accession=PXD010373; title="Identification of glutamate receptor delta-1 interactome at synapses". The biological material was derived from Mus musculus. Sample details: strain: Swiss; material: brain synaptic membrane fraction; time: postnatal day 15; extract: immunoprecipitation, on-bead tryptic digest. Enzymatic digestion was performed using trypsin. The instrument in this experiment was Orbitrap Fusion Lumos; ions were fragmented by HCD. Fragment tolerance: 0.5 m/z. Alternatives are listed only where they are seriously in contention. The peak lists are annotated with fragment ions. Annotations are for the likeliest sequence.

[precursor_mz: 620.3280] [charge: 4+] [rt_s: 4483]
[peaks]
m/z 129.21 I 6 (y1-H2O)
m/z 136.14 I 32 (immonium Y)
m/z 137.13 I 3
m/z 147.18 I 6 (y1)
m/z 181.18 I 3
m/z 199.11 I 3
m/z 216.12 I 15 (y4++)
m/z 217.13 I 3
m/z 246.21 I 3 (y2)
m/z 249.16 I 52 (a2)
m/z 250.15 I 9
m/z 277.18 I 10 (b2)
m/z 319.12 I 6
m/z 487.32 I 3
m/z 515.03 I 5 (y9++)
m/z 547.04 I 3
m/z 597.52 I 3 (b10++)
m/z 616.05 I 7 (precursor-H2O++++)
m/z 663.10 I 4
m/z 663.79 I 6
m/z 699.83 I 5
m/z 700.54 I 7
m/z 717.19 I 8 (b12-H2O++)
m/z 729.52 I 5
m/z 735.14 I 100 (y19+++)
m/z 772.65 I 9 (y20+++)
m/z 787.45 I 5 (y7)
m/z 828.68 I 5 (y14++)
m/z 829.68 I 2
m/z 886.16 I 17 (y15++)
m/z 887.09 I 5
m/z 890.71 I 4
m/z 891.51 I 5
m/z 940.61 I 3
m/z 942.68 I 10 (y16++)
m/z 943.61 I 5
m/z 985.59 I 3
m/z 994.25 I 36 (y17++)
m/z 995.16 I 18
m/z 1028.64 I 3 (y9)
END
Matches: {"YISQCIDEIKQELKQDNIAVK": 0.99}
Modified residues: none
Calculated mass: 2477.2836 Da
Bond coverage: 12 of 20
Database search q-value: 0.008
Protein match: AP-3 complex subunit delta-1 (Ap3d1, O54774)
Measured neutral mass: 2477.283 Da